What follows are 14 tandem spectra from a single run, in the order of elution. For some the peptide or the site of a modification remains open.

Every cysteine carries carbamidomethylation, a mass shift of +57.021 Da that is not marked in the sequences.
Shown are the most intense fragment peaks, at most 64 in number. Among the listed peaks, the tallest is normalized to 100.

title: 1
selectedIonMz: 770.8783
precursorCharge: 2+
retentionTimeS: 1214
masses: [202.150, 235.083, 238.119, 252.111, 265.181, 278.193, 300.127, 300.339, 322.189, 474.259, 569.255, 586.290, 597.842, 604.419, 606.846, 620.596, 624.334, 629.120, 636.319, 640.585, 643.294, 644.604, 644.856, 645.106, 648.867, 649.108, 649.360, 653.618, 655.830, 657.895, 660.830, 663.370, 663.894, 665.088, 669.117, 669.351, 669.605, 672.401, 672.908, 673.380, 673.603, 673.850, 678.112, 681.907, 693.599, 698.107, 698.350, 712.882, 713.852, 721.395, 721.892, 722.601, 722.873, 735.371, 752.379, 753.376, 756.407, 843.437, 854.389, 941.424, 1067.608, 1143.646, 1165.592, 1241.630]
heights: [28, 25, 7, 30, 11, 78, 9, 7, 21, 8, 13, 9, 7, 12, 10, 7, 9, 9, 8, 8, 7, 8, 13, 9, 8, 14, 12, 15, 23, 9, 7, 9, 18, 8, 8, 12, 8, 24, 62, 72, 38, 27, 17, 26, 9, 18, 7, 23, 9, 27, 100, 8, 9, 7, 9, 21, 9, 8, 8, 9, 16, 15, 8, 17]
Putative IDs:
1. K(+4)S(ph)PAK(+4)SPNPST(ph)PR(+6) | fairly high
2. K(+4)S(ph)PAK(+4)SPNPS(ph)TPR(+6) | very low
Localization is not certain.
Chemical formula: C52[13C]6H93[2H]8N19O25P2; Source protein: Ribosomal L1 domain-containing protein 1 (RSL1D1, O76021)
What each peak is for the first candidate:
278.193 → y2 +PR(+6)
643.294 → y5 +PST(ph)
854.389 → y7 +PN
941.424 → y8 +S
1241.630 → y11 +PAK(+4)
300.127 → b2 +K(+4)S(ph)
756.407 → y7-H3PO4
843.437 → y8-H3PO4
1143.646 → y11-H3PO4
655.830 → y12-H3PO4++
202.150 → b2-H3PO4
1165.592 → b11-H3PO4
721.892 → precursor-H3PO4++

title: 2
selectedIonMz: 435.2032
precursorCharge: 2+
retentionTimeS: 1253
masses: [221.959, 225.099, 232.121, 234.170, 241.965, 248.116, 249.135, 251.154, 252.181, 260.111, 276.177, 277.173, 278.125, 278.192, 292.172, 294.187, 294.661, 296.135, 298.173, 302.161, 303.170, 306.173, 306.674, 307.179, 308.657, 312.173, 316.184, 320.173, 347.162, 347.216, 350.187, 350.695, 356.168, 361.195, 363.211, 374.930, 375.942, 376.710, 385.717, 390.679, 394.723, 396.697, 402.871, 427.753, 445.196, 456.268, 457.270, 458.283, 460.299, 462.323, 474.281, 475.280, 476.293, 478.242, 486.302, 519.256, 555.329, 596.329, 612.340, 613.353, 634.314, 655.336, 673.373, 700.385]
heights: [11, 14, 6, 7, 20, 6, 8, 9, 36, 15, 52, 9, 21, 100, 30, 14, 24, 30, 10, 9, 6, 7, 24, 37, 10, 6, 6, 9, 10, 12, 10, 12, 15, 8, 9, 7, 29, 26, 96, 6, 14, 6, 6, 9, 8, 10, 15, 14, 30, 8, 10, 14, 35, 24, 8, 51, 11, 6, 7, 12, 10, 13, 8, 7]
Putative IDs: not identified

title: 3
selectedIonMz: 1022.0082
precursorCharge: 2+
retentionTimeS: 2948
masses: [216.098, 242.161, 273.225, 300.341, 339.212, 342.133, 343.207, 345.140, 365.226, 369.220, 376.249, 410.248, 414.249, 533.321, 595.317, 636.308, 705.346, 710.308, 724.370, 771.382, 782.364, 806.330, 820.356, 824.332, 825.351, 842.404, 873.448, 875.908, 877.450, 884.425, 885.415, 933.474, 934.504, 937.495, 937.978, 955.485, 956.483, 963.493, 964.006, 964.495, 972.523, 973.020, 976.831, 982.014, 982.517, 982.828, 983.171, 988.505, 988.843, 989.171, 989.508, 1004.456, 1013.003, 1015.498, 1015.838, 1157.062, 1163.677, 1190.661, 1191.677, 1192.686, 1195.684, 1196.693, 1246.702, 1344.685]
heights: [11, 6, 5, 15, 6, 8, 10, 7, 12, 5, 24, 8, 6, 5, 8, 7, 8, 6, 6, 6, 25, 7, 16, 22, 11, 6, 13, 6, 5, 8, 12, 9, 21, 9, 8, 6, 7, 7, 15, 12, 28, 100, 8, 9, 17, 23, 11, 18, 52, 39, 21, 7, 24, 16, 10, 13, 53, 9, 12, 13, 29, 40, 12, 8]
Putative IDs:
1. APESQSVT(ph)PK(+4)PLETEPSR(+6) | high
Chemical formula: C77[13C]6H134[2H]4N23O34P; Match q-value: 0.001; Source protein: Solute carrier family 41 member 3 (SLC41A3, Q96GZ6)
What each peak is:
365.226 → y3 +PSR(+6)
595.317 → y5 +TE
724.370 → y6 +E
934.504 → y8 +PL
1163.677 → y10 +PK(+4)
1344.685 → y11 +T(ph)
873.448 → y15++
937.978 → y16++ +E
1246.702 → y11-H3PO4
937.495 → y17-H3PO4++
782.364 → b8-H3PO4
973.020 → precursor-H3PO4++
1013.003 → precursor-H2O++

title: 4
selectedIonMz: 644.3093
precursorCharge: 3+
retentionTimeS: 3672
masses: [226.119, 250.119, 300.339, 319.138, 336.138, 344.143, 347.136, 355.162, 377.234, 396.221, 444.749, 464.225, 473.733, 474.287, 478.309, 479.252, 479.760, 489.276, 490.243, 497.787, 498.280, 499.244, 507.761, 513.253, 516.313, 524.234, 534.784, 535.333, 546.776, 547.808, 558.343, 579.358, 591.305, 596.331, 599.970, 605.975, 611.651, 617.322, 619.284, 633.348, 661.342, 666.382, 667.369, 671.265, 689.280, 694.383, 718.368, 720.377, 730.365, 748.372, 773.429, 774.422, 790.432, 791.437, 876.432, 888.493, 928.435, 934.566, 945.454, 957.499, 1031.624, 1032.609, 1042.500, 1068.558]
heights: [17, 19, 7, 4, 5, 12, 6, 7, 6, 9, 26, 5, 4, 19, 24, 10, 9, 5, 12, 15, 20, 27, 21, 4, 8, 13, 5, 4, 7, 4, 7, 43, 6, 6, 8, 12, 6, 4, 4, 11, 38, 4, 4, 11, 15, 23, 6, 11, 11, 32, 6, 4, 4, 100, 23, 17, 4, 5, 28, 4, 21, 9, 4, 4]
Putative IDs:
1. R(+6)FSTYSQS(ph)PPDTPSLR(+6) | high
Chemical formula: C68[13C]12H124N23O30P; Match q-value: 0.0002; Source protein: Rho family-interacting cell polarization regulator 1 (RIPOR1, Q6ZS17)
What each peak is:
478.309 → y4
579.358 → y5 +T
694.383 → y6 +D
791.437 → y7 +P
396.221 → y7++
888.493 → y8 +P
444.749 → y8++
498.280 → b4
661.342 → b5 +Y
748.372 → b6 +S
876.432 → b7 +Q
773.429 → y7-H2O
730.365 → b6-H2O
945.454 → b8-H3PO4
1042.500 → b9-H3PO4
633.348 → a5
720.377 → a6
611.651 → precursor-H3PO4+++

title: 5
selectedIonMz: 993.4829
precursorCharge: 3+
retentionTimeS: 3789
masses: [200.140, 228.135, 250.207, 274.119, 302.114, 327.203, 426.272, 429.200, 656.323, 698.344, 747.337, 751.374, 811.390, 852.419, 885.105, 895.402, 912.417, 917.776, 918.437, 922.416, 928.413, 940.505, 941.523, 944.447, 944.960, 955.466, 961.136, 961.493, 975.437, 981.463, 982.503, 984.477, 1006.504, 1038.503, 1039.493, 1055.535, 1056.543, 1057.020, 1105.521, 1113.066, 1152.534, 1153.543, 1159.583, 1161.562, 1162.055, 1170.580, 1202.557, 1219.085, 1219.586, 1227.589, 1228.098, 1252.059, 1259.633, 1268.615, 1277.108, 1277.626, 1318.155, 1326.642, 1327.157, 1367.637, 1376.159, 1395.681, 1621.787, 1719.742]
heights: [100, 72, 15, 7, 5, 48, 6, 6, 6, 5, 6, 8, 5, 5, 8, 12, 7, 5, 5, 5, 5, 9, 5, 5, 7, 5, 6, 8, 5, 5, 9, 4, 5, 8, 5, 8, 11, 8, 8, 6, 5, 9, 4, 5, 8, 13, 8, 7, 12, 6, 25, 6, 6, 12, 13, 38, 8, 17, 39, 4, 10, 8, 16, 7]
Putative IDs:
1. NIVVDDITEQK(+4)PEPQDDGK(+4)STES(ph)DVK(+4) | low
2. NIVVDDITEQK(+4)PEPQDDGK(+4)S(ph)TESDVK(+4) | very low
3. NIVVDDITEQK(+4)PEPQDDGK(+4)ST(ph)ESDVK(+4) | very low
Localization is not certain.
Source protein: Ribosomal biogenesis protein LAS1L (LAS1L, Q9Y4W2)
What each peak is for the first candidate:
250.207 → y2 +VK(+4)
981.463 → y8
1038.503 → y9 +G
1153.543 → y10 +D
747.337 → y13++ +PQD
1719.742 → y15 +PE
1105.521 → y19++
1162.055 → y20++ +I
1219.586 → y21++ +D
1277.108 → y22++ +D
1326.642 → y23++ +V
1376.159 → y24++ +V
917.776 → y24+++
955.466 → y25+++ +I
228.135 → b2 +NI
327.203 → b3 +V
426.272 → b4 +V
656.323 → b6 +DD
1159.583 → b21++
751.374 → y7-H3PO4
940.505 → y9-H3PO4
1055.535 → y10-H3PO4
1170.580 → y11-H3PO4
1395.681 → y13-H3PO4
698.344 → y13-H3PO4++
1621.787 → y15-H3PO4
811.390 → y15-H3PO4++
1113.066 → y20-H3PO4++
1228.098 → y22-H3PO4++
1277.626 → y23-H3PO4++
1327.157 → y24-H3PO4++
1367.637 → y24-NH3++
1056.543 → b19-H2O++
1057.020 → b19-NH3++
200.140 → a2
429.200 → int. VVDD

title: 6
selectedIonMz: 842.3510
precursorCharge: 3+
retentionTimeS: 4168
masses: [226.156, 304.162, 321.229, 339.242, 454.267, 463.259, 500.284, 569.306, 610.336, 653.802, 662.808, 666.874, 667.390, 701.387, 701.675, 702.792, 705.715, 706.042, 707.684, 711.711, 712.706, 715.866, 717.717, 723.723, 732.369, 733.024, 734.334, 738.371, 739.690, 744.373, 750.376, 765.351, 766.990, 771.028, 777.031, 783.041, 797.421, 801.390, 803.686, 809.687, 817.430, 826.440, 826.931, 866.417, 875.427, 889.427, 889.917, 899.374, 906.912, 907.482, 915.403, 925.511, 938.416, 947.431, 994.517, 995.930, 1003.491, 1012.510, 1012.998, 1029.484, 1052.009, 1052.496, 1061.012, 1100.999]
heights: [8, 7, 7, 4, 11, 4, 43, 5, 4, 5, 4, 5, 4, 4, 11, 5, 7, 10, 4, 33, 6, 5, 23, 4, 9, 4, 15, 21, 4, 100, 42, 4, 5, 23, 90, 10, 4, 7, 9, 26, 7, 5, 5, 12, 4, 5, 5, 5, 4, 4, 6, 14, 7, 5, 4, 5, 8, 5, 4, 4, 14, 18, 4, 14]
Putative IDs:
1. KPIDSLRDS(ph)RS(ph)LS(ph)YS(ph)PVER | fairly high
Chemical formula: C94H161N29O44P4; Source protein: Serine/arginine repetitive matrix protein 2 (SRRM2, Q9UQ35)
What each peak is:
304.162 → y2 +ER
500.284 → y4 +PV
226.156 → b2 +KP
339.242 → b3 +I
454.267 → b4 +D
925.511 → b8
463.259 → b8++
569.306 → y5-H3PO4
732.369 → y6-H3PO4
899.374 → y7-H3PO4
321.229 → b3-H2O
715.866 → b12-H3PO4++
809.687 → precursor-H3PO4+++

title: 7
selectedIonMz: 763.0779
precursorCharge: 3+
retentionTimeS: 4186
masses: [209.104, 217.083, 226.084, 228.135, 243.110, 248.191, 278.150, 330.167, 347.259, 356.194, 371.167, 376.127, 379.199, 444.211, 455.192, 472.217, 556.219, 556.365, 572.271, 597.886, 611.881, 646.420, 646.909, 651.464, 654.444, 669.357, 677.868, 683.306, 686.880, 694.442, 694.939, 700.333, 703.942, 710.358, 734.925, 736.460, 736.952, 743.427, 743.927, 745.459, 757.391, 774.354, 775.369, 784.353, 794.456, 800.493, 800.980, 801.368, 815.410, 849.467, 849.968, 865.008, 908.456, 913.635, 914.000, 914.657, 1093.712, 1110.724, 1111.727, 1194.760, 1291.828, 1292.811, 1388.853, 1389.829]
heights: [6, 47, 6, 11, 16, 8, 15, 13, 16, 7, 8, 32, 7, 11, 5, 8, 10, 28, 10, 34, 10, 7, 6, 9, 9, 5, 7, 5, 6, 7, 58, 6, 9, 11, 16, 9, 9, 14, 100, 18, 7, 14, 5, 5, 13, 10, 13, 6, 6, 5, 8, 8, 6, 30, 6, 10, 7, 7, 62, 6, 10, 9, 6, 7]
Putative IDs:
1. SEINQQTPPT(ph)PTPR(+6)PPLPVK(+4) | high
Chemical formula: C92[13C]6H158[2H]4N27O33P; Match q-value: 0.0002; Source protein: Phosphatidylinositol 3,4,5-trisphosphate 5-phosphatase 1 (INPP5D, Q92835)
What each peak is:
347.259 → y3 +PVK(+4)
654.444 → y6 +PPL
913.635 → y8 +PR(+6)
1111.727 → y10 +PT
556.365 → y10++
743.927 → y13++ +PPT(ph)
794.456 → y14++ +T
217.083 → b2 +SE
330.167 → b3 +I
444.211 → b4 +N
572.271 → b5 +Q
700.333 → b6 +Q
801.368 → b7 +T
1093.712 → y10-H2O
1194.760 → y11-H3PO4
597.886 → y11-H3PO4++
1291.828 → y12-H3PO4
646.420 → y12-H3PO4++
686.880 → y12-NH3++
1388.853 → y13-H3PO4
694.939 → y13-H3PO4++
734.925 → y13-H2O++
745.459 → y14-H3PO4++
849.467 → y15-H2O++
849.968 → y15-NH3++
914.000 → y16-NH3++
683.306 → b6-NH3
784.353 → b7-NH3
757.391 → precursor-NH3+++
228.135 → int. IN
243.110 → int. NQ
356.194 → int. INQ
371.167 → int. NQQ
376.127 → int. PPT(ph)
472.217 → int. NQQT

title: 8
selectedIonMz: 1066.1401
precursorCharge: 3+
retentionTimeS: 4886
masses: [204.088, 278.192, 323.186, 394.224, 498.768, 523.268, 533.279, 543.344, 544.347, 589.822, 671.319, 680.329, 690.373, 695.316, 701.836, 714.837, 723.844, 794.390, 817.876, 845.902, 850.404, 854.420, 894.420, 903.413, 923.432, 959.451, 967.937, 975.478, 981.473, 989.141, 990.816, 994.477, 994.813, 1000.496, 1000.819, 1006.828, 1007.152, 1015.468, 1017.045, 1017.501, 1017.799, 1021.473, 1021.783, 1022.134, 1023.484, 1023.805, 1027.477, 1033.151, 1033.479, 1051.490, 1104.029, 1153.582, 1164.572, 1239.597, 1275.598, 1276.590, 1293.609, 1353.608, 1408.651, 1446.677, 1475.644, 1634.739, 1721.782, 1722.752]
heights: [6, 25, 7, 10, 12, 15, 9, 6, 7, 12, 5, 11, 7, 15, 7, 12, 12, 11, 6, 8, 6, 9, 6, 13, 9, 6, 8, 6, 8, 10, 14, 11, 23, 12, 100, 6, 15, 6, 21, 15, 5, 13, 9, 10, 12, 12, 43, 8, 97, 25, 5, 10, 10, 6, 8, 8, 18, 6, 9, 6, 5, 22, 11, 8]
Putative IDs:
1. S(ph)SASELR(+6)R(+6)DSLTS(ph)PEDELGAEVGDEAGDK(+4) | low
2. S(ph)SASELR(+6)R(+6)DS(ph)LTSPEDELGAEVGDEAGDK(+4) | very low
3. S(ph)SASELR(+6)R(+6)DSLT(ph)SPEDELGAEVGDEAGDK(+4) | very low
4. SS(ph)ASELR(+6)R(+6)DSLTS(ph)PEDELGAEVGDEAGDK(+4) | very low
Localization is not certain.
What each peak is for the first candidate:
323.186 → y3 +GDK(+4)
394.224 → y4 +A
523.268 → y5 +E
695.316 → y7 +GD
794.390 → y8 +V
923.432 → y9 +E
994.477 → y10 +A
1051.490 → y11 +G
1164.572 → y12 +L
1293.609 → y13 +E
1408.651 → y14 +D
1634.739 → y16 +PE
817.876 → y16++
1275.598 → y13-H2O
959.451 → y19-H3PO4++
498.768 → b9-H3PO4++
1276.590 → b11-H2O
845.902 → b15-H3PO4++
903.413 → b16-H3PO4++
967.937 → b17-H3PO4++
1033.479 → precursor-H3PO4+++

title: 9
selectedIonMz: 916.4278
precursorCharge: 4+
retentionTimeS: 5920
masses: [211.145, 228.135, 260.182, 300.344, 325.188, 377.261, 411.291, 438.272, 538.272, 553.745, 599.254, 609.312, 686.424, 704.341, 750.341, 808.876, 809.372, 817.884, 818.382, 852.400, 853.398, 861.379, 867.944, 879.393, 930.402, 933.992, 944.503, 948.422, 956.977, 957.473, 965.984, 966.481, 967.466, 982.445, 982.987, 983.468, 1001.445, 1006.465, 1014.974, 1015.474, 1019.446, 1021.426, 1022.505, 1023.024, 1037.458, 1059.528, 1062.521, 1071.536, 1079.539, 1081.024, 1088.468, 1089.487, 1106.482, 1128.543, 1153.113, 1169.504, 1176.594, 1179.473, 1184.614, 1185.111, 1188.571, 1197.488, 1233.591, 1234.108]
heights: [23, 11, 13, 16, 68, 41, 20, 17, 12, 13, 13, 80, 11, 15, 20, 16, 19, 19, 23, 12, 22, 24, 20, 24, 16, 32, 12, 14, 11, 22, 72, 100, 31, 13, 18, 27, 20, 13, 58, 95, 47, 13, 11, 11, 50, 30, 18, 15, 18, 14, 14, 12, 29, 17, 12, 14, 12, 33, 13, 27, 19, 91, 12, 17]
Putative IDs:
1. EGPTDHLESACPLNLPLQNNHTAADM(ox)YLS(ph)PVR(+6) | medium
2. EGPTDHLESACPLNLPLQNNHT(ph)AADM(ox)YLSPVR(+6) | very low
Localization is not certain.
Source protein: Retinoblastoma-associated protein (RB1, P06400)
What each peak is for the first candidate:
377.261 → y3 +PVR(+6)
1014.974 → y17++
1128.543 → y19++ +NL
1233.591 → y21++ +PL
750.341 → b7
879.393 → b8 +E
1037.458 → b10 +SA
1197.488 → b11 +C
599.254 → b11++
817.884 → b15++
948.422 → b26+++
965.984 → y17-H3PO4++
1006.465 → y17-NH3++
1022.505 → y18-H3PO4++
1062.521 → y18-H2O++
1079.539 → y19-H3PO4++
1184.614 → y21-H3PO4++
861.379 → b8-H2O
1019.446 → b10-H2O
1179.473 → b11-H2O
808.876 → b15-H2O++
809.372 → b15-NH3++
325.188 → int. PLN
438.272 → int. PLNL
818.382 → b15++ isotope
966.481 → y17-H3PO4++ isotope
1015.474 → y17++ isotope
1185.111 → y21-H3PO4++ isotope

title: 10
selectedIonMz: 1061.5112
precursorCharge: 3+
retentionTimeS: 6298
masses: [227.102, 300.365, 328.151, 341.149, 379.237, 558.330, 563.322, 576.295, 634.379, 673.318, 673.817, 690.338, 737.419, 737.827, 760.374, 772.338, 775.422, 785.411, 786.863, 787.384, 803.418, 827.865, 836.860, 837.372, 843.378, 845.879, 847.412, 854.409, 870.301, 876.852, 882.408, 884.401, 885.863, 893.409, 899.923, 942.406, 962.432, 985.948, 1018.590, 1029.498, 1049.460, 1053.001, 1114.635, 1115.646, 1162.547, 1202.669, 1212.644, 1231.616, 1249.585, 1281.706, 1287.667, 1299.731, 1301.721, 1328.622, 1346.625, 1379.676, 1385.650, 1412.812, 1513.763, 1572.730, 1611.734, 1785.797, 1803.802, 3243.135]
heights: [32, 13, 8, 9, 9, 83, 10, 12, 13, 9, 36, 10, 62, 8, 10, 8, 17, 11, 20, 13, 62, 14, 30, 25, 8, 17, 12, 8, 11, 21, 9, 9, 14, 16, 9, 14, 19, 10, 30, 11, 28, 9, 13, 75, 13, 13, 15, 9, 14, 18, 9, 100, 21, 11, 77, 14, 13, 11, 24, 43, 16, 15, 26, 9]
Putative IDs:
1. HSHTIGGLPESDDQS(ph)ELPSPPALPMSLSAK(+4) | low
2. HSHTIGGLPES(ph)DDQSELPSPPALPMSLSAK(+4) | very low
Localization is not certain.
Source protein: Neuron navigator 1 (NAV1, Q8NEY1)
What each peak is for the first candidate:
737.419 → y7
1018.590 → y10 +PAL
1115.646 → y11 +P
558.330 → y11++
1202.669 → y12 +S
1299.731 → y13 +P
1412.812 → y14 +L
576.295 → b5
690.338 → b7 +GG
803.418 → b8 +L
1029.498 → b10 +PE
737.827 → b14++
885.863 → b16++ +S(ph)E
942.406 → b17++ +L
1281.706 → y13-H2O
785.411 → b8-H2O
772.338 → b15-H3PO4++
836.860 → b16-H3PO4++
876.852 → b16-H2O++
1785.797 → b17-H3PO4
893.409 → b17-H3PO4++
775.422 → a8
227.102 → int. PE
379.237 → int. PPAL
563.322 → int. PSPPAL

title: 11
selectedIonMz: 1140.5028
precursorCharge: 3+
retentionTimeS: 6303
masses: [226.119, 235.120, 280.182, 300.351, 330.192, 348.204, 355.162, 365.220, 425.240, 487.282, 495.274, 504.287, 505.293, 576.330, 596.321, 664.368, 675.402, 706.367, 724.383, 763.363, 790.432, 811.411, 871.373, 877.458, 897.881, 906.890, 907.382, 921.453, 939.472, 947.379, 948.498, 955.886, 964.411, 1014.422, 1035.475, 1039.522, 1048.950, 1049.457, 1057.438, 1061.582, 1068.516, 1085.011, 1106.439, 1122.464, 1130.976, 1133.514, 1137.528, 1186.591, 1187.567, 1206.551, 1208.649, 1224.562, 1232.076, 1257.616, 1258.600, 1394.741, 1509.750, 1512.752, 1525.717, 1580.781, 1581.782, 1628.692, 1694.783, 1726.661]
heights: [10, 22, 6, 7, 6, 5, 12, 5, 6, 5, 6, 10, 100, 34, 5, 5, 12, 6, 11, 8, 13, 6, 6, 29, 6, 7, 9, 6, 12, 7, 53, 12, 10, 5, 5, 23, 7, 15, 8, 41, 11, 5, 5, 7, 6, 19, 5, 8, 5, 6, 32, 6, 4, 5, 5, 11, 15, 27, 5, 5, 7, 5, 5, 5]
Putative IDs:
1. HPLFTQSQES(ph)SCDQNADWFIASDVAPQEK(+4) | low
2. HPLFTQSQESS(ph)CDQNADWFIASDVAPQEK(+4) | low
Localization is not certain.
Source protein: Centrosomal protein of 97 kDa (CEP97, Q8IW35)
What each peak is for the first candidate:
280.182 → y2 +EK(+4)
505.293 → y4 +PQ
576.330 → y5 +A
675.402 → y6 +V
790.432 → y7 +D
877.458 → y8 +S
948.498 → y9 +A
1061.582 → y10 +I
1208.649 → y11 +F
1394.741 → y12 +W
1509.750 → y13 +D
1580.781 → y14 +A
235.120 → b2 +HP
348.204 → b3 +L
495.274 → b4 +F
596.321 → b5 +T
724.383 → b6 +Q
811.411 → b7 +S
939.472 → b8 +Q
1068.516 → b9 +E
955.886 → b16++
1106.439 → b18++ +DW
487.282 → y4-H2O
330.192 → b3-H2O
706.367 → b6-H2O
921.453 → b8-H2O
1137.528 → b10-H3PO4
1224.562 → b11-H3PO4
871.373 → b15-H3PO4++
906.890 → b16-H3PO4++
964.411 → b17-H3PO4++
1057.438 → b18-H3PO4++
1130.976 → b19-H3PO4++
226.119 → int. PQ
355.162 → int. PQE
1581.782 → y14 isotope

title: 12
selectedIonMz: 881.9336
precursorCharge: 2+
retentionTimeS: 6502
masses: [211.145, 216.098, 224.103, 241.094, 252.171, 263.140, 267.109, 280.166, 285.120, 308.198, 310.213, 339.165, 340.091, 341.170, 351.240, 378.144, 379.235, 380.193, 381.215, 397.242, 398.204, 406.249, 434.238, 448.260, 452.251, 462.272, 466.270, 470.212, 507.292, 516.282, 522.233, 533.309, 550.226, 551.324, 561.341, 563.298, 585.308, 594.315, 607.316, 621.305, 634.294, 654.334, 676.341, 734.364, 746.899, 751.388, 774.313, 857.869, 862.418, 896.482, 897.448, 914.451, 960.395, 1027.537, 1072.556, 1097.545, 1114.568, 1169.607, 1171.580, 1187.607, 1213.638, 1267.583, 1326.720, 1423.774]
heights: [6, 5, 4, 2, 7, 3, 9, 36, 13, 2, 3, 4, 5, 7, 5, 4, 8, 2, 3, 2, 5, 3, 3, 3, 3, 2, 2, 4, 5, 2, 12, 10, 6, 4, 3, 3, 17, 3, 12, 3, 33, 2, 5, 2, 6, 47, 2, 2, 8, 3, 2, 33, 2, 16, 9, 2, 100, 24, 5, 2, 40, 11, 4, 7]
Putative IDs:
1. ATS(ph)PLVSLYPALECR(+6) | fairly high
Chemical formula: C68[13C]6H122N19O26PS; Source protein: OTU domain-containing protein 5 (OTUD5, Q96G74)
What each peak is:
341.170 → y2 +CR(+6)
470.212 → y3 +E
654.334 → y5 +AL
751.388 → y6 +P
914.451 → y7 +Y
1027.537 → y8 +L
1114.568 → y9 +S
1213.638 → y10 +V
607.316 → y10++
1326.720 → y11 +L
1423.774 → y12 +P
340.091 → b3 +ATS(ph)
550.226 → b5 +PL
734.364 → y6-NH3
1097.545 → y9-NH3
746.899 → y13-H3PO4++
339.165 → b4-H3PO4
452.251 → b5-H3PO4
551.324 → b6-H3PO4
522.233 → a5
211.145 → int. PL
310.213 → int. PLV
378.144 → int. S(ph)PL
397.242 → int. PLVS

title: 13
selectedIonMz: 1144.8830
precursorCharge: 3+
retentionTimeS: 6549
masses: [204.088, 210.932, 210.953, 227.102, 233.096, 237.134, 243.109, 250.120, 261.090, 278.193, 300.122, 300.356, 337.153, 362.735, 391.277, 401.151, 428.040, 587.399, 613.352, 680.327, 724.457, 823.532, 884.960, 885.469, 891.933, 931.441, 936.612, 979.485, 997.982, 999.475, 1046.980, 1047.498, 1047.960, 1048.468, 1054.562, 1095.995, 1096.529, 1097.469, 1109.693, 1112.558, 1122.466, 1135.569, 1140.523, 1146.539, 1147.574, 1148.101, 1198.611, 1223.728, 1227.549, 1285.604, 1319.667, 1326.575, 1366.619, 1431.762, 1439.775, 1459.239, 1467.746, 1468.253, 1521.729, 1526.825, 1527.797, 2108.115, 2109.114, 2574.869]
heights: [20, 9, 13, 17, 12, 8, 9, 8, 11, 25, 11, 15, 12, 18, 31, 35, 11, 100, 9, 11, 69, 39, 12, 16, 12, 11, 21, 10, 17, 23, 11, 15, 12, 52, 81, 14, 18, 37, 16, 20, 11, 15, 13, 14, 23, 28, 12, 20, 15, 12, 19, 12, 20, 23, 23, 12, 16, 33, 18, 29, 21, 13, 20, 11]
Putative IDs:
1. S(ph)PSM(ox)PSLNQTWPELNQSSEDTAIVHPVPIR(+6) | medium
2. SPS(ph)M(ox)PSLNQTWPELNQSSEDTAIVHPVPIR(+6) | very low
Localization is not certain.
Source protein: Isoform 2 of RalBP1-associated Eps domain-containing protein 1 (REPS1, Q96D71-2)
What each peak is for the first candidate:
391.277 → y3 +PIR(+6)
587.399 → y5 +PV
724.457 → y6 +H
362.735 → y6++
823.532 → y7 +V
936.612 → y8 +I
1223.728 → y11 +DTA
1439.775 → y13 +SE
1526.825 → y14 +S
884.960 → y16++ +NQ
2108.115 → y19 +PEL
1054.562 → y19++
1467.746 → y26++
1459.239 → y26-NH3++
401.151 → b4-H3PO4
1227.549 → b11-H3PO4
227.102 → int. PE
237.134 → int. VH
243.109 → int. NQ
885.469 → y16++ isotope
1468.253 → y26++ isotope
2109.114 → y19 isotope

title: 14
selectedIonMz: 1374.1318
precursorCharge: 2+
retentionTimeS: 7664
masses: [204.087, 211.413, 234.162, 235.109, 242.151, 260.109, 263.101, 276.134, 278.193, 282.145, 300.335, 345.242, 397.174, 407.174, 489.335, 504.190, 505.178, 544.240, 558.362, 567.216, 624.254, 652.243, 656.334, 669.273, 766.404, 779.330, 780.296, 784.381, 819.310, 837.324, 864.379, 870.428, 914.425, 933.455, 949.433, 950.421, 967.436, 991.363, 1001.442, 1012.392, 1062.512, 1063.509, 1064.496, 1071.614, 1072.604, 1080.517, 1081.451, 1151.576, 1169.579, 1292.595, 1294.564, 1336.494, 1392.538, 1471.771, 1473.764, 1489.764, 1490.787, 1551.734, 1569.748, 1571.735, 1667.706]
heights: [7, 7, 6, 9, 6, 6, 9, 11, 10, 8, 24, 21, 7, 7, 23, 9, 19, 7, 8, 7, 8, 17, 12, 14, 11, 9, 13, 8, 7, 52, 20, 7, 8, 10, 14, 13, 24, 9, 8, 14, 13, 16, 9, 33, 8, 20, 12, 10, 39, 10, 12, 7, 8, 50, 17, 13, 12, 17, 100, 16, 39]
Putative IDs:
1. QMFDFQGLIPGYT(ph)PTTVDS(ph)PLQK(+4) | fairly high
Chemical formula: C118H177[2H]4N27O42P2S; Source protein: Chromodomain-helicase-DNA-binding protein 7 (CHD7, Q9P2D1)
What each peak is:
489.335 → y4
656.334 → y5 +S(ph)
870.428 → y7 +VD
1169.579 → y10 +PTT
260.109 → b2 +QM
407.174 → b3 +F
669.273 → b5 +DF
967.436 → b8 +QGL
1080.517 → b9 +I
558.362 → y5-H3PO4
1151.576 → y10-H2O
1569.748 → y14-H3PO4
504.190 → b4-H2O
505.178 → b4-NH3
652.243 → b5-NH3
780.296 → b6-NH3
837.324 → b7-NH3
949.433 → b8-H2O
1062.512 → b9-H2O
235.109 → int. FD-CO
242.151 → int. LQ
263.101 → int. FD
276.134 → int. FQ
1063.509 → b9-H2O isotope

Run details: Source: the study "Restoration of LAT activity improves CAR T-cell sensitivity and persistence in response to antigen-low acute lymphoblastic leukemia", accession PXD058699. Source organism: Homo sapiens. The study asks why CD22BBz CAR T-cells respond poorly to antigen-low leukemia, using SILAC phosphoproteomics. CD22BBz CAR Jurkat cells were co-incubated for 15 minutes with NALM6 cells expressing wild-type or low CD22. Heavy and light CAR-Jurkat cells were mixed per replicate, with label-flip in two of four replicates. SDS/TCEP lysis, SP3 digestion with Lys-C/trypsin, TiO2 then Fe-NTA phosphopeptide enrichment, high-pH C18 fractionation into 12 concatenated fractions; SILAC (light/medium/heavy) analysed on Q Exactive HF-X. The sample: strain: Jurkat (CD22BBz CAR clone) co-incubated with NALM6; material: cells; time: 15 min co-incubation; extract: phosphopeptides (TiO2 and Fe-NTA enrichment); fraction: high pH fraction 11. Peptides were generated by digestion with trypsin. Mass spectrometer Q Exactive HF-X, fragmentation HCD.